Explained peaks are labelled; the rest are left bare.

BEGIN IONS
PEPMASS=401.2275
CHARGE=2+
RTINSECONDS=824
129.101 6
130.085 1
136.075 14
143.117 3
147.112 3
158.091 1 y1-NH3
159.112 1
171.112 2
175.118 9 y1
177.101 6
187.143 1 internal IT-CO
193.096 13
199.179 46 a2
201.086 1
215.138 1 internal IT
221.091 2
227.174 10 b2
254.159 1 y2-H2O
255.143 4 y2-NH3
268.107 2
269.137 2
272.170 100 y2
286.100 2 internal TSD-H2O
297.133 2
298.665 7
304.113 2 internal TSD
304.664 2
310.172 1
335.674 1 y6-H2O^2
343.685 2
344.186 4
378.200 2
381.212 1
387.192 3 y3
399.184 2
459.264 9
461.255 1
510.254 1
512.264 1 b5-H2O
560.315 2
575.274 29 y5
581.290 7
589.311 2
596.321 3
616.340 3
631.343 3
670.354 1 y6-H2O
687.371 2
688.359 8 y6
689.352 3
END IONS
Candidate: IITSDPR (0.98)
Theoretical neutral mass: 800.4392 Da
Protein match: Succinate--CoA ligase [GDP-forming] subunit beta, mitochondrial (sucg-1, P53589)
Measured neutral mass: 800.440 Da

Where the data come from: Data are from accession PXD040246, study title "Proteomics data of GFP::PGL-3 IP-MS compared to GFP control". Origin (species): Caenorhabditis elegans. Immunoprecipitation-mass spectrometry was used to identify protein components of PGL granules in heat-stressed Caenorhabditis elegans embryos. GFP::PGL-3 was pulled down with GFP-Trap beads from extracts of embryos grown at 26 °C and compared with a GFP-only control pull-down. The sample: material: embryos; treatment: heat stress (26 °C); extract: GFP-Trap immunoprecipitation. The protease used was trypsin. Measured on Orbitrap Exploris 480 (HCD).